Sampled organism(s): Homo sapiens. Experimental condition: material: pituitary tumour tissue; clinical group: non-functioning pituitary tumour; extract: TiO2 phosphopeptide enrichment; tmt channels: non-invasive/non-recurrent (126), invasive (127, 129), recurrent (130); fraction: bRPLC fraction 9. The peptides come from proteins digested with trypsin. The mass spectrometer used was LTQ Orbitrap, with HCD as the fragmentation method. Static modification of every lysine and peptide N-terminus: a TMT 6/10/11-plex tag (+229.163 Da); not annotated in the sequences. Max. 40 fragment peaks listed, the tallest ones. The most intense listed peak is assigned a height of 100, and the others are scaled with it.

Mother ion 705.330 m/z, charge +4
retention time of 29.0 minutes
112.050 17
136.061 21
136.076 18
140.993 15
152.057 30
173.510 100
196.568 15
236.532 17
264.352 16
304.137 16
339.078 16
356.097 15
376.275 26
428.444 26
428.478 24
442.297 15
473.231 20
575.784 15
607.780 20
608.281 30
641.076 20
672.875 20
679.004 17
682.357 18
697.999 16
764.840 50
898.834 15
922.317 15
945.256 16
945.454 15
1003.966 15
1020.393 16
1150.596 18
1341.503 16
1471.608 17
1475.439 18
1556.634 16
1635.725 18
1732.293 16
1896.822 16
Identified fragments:
y1 +K	376.28
b6	945.45
b6²⁺	473.23
b9²⁺ +PGD	607.78
b12²⁺ +EGQ	764.84
Shortlist:
- REDEGEPGDEGQLEDEGNQEK, tentative
Precursor neutral mass: 2817.291 Da